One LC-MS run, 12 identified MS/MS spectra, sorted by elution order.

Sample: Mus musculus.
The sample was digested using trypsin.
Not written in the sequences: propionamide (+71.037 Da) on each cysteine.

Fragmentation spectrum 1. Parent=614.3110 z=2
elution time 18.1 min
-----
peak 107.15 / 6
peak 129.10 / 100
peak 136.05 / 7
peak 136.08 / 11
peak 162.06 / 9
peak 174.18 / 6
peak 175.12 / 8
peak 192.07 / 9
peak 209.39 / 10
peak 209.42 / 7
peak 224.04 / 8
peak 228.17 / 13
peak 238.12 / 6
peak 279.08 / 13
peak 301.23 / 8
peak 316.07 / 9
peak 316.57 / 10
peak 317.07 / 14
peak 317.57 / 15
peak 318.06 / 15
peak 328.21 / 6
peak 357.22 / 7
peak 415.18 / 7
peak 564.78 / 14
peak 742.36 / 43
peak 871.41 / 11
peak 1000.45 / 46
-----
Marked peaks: y1 (175.12), b2 (228.17), b3 (357.22), y9++ (564.78), y6 (742.36), y7 (871.41), y8 (1000.45)
Proposed peptide: VKEEPQMNPR - 0.99

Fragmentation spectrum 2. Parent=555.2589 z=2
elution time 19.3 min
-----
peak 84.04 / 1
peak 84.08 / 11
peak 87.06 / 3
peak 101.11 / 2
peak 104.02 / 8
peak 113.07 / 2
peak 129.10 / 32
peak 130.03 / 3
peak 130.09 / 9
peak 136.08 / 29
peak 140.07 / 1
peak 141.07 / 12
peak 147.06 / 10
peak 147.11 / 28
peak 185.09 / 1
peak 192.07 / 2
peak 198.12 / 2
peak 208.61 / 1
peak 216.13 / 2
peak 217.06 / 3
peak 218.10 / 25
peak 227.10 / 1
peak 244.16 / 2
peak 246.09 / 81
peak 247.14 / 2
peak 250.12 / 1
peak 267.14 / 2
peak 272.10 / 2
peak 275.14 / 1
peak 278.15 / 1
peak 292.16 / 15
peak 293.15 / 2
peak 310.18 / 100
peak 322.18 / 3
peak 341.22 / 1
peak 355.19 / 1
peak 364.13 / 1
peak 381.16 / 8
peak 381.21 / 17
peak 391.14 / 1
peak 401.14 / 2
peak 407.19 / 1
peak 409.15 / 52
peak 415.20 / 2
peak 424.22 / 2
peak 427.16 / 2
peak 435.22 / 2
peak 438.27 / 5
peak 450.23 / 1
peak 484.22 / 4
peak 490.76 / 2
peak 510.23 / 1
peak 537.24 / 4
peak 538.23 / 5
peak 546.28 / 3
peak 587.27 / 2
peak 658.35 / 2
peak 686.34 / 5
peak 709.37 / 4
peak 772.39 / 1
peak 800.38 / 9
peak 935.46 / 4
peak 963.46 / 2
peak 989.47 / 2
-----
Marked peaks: imm. E-H2O (84.04), imm. K-NH3 (84.08), imm. K (101.11), y1-H2O (129.10), y1-NH3 (130.09), a1 (147.06), y1 (147.11), y2 (244.16), b2 (272.10), y3 (341.22), y6++ (355.19), b3 (401.14), y4 (438.27), y6 (709.37), y8 (935.46)
Proposed peptide: CPEPCPPPK - 0.90
Probably mixed in: ERDVSVNYK [z=2] - y2 (310.18), y3 (424.22), b5 (587.27), b6 (686.34), b7 (800.38), b8 (963.46)

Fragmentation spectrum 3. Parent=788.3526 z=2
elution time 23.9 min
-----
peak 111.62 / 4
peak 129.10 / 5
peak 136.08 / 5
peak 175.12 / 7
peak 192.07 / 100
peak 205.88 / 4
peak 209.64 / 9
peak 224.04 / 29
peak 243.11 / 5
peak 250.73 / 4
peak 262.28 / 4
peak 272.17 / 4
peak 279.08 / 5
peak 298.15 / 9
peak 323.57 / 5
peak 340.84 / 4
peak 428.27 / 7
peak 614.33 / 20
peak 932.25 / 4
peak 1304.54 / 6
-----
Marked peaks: y1 (175.12), b3 (243.11), y2 (272.17), y3 (428.27), y5 (614.33), b13 (1304.54)
Proposed peptide: AGNMGVGMEDGERPR - 0.90

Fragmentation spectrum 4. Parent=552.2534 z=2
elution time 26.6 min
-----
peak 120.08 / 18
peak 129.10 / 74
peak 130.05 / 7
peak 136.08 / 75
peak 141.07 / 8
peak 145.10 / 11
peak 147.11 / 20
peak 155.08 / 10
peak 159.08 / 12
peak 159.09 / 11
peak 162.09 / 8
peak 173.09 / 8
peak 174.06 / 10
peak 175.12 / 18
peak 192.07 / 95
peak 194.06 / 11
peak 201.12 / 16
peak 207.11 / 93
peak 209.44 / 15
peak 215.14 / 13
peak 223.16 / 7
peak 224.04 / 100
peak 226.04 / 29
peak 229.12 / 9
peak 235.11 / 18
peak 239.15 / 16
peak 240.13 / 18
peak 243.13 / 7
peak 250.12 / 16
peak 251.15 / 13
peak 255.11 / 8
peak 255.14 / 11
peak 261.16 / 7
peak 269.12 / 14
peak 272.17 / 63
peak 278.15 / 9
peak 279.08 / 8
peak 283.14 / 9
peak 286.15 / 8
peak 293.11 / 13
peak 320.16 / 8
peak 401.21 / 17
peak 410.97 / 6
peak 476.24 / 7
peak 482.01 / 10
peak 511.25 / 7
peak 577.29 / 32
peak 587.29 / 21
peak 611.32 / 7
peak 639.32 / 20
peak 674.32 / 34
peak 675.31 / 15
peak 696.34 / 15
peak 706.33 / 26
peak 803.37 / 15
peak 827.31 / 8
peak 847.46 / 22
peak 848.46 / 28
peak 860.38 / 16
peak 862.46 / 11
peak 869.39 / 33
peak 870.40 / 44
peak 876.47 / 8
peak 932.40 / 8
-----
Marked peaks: imm. F (120.08), imm. Y (136.08), y1 (175.12), a2 (207.11), b2 (235.11), y4 (476.24), y5 (577.29), y6 (706.33), y7 (869.39)
Proposed peptide: SFYETETAR - 0.99
Probably mixed in: ERPGAGAGTGESWEPR [z=3] - y2 (272.17), b2 (286.15), y3 (401.21), y4 (587.29), b7 (639.32), y5 (674.32), b8 (696.34)

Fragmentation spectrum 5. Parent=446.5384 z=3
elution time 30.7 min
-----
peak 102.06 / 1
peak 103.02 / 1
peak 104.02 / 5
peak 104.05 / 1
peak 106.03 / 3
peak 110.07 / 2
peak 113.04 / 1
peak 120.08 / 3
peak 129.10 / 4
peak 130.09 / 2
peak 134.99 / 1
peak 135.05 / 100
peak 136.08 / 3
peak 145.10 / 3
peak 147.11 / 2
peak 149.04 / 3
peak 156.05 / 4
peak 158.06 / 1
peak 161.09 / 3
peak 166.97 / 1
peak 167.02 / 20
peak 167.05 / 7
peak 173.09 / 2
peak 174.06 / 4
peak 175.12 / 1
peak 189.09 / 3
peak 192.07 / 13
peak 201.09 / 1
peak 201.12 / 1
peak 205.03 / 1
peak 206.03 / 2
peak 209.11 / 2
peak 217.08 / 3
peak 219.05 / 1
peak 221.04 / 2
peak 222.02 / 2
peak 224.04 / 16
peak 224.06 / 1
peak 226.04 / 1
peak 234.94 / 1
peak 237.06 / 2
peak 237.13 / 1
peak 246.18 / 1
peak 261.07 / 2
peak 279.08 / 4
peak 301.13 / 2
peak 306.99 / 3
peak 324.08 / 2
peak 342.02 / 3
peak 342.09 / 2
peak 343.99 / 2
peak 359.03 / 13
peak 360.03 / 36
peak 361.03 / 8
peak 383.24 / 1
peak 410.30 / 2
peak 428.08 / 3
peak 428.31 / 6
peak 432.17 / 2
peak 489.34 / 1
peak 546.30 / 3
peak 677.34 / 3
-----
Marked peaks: imm. E (102.06), imm. M (104.05), imm. H (110.07), y1-H2O (129.10), y1-NH3 (130.09), imm. Y (136.08), y1 (147.11), a2 (161.09), b2 (189.09), y2 (246.18), y3 (383.24), y4 (546.30), y5 (677.34)
Proposed peptide: TSEDDIMYHVK - 0.90

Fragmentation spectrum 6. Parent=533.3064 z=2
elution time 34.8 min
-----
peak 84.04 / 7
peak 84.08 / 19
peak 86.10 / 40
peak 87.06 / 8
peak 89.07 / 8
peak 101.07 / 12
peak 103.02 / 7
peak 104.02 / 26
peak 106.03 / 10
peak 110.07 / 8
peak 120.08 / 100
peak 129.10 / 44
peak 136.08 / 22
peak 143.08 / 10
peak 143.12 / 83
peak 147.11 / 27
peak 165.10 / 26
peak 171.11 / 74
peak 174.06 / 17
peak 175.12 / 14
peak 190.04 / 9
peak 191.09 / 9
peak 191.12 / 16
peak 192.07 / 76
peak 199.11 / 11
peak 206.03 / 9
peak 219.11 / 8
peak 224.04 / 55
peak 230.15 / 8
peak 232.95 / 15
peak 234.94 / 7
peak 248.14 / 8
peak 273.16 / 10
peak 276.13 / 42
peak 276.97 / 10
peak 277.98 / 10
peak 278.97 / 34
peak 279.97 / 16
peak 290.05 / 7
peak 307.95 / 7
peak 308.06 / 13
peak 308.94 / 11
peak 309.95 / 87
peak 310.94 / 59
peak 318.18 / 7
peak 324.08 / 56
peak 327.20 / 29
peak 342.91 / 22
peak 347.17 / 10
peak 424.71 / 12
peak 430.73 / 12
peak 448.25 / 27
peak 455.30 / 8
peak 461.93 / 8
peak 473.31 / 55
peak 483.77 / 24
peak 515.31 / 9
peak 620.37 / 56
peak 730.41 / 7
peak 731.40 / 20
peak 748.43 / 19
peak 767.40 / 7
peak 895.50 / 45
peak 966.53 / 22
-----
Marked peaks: imm. Q-NH3 (84.04), imm. K-NH3 (84.08), imm. Q (101.07), imm. F (120.08), y1-H2O (129.10), a2 (143.12), y1 (147.11), b2 (171.11), b3 (318.18), internal-PTK (327.20), internal-AFQ (347.17), y7++ (448.25), y4-H2O (455.30), y4 (473.31), y8++ (483.77), y5 (620.37), y6-H2O (730.41), y6-NH3 (731.40), y6 (748.43), y7 (895.50), y8 (966.53)
Proposed peptide: VAFQFPTKK - 0.99

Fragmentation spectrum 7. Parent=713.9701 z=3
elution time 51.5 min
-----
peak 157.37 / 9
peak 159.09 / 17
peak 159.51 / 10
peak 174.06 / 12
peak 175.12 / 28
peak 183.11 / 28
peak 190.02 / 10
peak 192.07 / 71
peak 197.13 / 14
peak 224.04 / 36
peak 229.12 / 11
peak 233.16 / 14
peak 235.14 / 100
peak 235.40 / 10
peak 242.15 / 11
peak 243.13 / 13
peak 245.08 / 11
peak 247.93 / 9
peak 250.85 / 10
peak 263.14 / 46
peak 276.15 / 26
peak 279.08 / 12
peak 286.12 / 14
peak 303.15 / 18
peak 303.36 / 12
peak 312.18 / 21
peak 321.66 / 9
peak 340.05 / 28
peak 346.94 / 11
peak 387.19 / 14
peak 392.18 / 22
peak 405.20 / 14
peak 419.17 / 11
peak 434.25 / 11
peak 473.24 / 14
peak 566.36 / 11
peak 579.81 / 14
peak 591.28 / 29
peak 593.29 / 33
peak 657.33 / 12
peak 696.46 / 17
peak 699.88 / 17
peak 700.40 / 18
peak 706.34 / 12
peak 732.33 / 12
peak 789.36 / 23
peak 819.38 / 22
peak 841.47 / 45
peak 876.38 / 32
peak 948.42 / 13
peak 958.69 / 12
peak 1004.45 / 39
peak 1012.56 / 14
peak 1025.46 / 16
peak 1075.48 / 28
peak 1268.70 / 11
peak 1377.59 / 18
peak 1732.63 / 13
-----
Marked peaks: imm. W (159.09), b2 (242.15), y2 (276.15), y3-H2O (387.19), y3 (405.20), y4 (591.28), y6 (819.38), b9 (948.42)
Proposed peptide: IQQFDDGGSDEEDIWEEK - 0.90

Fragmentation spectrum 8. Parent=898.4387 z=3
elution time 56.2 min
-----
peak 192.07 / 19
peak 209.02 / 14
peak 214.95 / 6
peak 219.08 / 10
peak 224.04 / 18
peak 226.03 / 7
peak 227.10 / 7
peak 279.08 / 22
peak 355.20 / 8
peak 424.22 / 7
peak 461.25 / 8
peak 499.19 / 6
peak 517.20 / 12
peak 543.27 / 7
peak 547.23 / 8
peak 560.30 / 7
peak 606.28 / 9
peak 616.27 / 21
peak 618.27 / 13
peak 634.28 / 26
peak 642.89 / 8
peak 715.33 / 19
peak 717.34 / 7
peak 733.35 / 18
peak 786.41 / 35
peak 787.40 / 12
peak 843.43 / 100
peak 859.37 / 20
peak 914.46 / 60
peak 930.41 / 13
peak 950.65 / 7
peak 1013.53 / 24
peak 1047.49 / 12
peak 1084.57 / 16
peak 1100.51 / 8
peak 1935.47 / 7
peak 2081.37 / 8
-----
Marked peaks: b2 (219.08), internal-PE (227.10), y4 (461.25), b6-H2O (517.20), internal-PGGGFM (547.23), b7-H2O (616.27), b7 (634.28), b8-H2O (715.33), b8 (733.35), y7 (786.41), y8 (843.43), y9 (914.46), y10 (1013.53), y11 (1084.57)
Proposed peptide: SMATSGVVPGGGFMASATAVAGPEVQTGR - 0.90

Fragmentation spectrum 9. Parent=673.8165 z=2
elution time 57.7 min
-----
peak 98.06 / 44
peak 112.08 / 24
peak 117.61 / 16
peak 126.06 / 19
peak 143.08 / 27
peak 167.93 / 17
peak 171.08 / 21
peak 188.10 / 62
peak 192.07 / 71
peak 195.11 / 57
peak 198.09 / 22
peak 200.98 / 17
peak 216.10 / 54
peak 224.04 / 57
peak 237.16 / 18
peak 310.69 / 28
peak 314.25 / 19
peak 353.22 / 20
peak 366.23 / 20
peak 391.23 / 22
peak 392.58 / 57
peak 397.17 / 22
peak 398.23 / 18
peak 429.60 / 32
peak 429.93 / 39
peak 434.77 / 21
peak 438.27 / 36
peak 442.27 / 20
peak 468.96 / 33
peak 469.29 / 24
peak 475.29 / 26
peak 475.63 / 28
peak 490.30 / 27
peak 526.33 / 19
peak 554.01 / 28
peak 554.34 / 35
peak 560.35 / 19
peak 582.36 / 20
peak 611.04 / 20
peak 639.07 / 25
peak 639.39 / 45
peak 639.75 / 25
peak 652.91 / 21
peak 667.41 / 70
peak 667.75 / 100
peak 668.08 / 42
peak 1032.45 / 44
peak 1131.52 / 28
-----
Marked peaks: a2 (188.10), b2-H2O (198.09), b2 (216.10), y3 (391.23), y8 (1032.45), y9 (1131.52)
Proposed peptide: NTVDSFYEMLK - 0.90

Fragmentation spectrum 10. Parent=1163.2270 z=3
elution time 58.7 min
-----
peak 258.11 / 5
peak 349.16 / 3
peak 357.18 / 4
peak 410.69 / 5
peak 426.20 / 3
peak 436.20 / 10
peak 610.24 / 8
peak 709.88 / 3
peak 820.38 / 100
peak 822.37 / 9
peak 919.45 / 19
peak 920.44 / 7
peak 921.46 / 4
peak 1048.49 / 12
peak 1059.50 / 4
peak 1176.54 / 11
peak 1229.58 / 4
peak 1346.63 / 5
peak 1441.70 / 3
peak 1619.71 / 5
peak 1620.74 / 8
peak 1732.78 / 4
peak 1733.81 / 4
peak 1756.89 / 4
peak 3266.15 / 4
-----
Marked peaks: y2 (349.16), internal-QEV (357.18), y6++ (410.69), y3 (436.20), y4 (610.24), y6 (820.38), y7 (919.45), y8 (1048.49), b10 (1059.50), y9 (1176.54), b12 (1229.58), y11 (1346.63)
Proposed peptide: GILSSQTENEGLASGPDVLGTDGLQEVPLCSCR - 0.90

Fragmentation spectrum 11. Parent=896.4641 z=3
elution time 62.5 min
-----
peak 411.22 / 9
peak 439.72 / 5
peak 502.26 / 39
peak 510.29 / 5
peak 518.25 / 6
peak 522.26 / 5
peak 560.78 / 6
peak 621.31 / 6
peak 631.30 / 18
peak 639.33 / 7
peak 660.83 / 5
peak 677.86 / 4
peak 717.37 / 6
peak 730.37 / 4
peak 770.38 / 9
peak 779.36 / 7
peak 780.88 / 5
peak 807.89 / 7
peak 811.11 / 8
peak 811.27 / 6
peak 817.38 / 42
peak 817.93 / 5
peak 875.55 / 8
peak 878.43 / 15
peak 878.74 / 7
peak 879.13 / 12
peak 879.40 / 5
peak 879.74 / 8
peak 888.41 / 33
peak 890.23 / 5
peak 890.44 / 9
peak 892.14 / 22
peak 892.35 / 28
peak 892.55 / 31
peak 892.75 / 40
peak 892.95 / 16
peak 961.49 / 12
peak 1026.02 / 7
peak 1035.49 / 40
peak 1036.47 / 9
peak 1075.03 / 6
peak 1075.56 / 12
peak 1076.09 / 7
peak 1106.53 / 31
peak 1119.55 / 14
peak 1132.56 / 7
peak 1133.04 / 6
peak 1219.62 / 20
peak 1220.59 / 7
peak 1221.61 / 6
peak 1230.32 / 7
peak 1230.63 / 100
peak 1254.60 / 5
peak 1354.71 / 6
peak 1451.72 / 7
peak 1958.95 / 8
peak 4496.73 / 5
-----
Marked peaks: internal-VPVD (411.22), y5 (502.26), internal-PVDVV (510.29), y9++ (518.25), b5-NH3 (522.26), b6-NH3 (621.31), y6 (631.30), internal-PVDVVE (639.33), y13++ (717.37), y7 (817.38), y8 (888.41), y9 (1035.49), y10 (1106.53), y20++ (1132.56), y11 (1219.62), y22-H2O++ (1221.61), y22++ (1230.63), b13-NH3 (1451.72)
Proposed peptide: QVPVDVVEMKETIIAFAWEPNGSK - 0.90

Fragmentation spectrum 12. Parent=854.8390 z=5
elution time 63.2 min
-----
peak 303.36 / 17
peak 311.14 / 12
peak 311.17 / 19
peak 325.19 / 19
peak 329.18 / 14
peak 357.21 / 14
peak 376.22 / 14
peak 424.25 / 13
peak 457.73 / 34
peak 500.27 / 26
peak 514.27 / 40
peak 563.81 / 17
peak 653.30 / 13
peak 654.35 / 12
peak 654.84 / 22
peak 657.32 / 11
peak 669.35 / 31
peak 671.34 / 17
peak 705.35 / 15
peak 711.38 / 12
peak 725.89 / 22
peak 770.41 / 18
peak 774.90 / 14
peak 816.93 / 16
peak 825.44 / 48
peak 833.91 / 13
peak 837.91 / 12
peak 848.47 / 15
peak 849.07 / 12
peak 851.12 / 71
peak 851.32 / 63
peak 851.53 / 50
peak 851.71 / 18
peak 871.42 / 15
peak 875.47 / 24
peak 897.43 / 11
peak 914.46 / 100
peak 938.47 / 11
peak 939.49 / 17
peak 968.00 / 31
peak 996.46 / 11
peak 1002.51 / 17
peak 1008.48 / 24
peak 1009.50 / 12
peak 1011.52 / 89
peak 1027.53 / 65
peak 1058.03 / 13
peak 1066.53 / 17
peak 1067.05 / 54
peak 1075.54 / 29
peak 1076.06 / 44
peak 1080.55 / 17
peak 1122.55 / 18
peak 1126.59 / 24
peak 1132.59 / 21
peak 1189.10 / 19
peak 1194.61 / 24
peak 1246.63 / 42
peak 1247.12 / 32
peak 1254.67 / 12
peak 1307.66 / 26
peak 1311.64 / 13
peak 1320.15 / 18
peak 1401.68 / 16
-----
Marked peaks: internal-YF (311.14), internal-LQS (329.18), b4 (357.21), b9++ (457.73), b10++ (514.27), b11++ (563.81), y12++ (654.35), b14-H2O++ (669.35), b15-H2O++ (725.89), y14++ (774.90), y15-NH3++ (816.93), y15++ (825.44), y8 (848.47), b9-NH3 (897.43), b9 (914.46), b18-H2O++ (938.47), y17++ (939.49), y18++ (968.00), y19-H2O++ (1002.51), y19++ (1011.52), b10 (1027.53), y20-H2O++ (1066.53), y20-NH3++ (1067.05), y20++ (1075.54), y10 (1080.55), b11 (1126.59), y22++ (1189.10), y11 (1194.61), y23++ (1246.63), b13 (1254.67), y12 (1307.66), y24-NH3++ (1311.64), y24++ (1320.15), y25++ (1401.68)
Proposed peptide: TGVVKEGDQIVGATIYFDNLQSGEVTQLLNTMGHHTVGLK - 0.90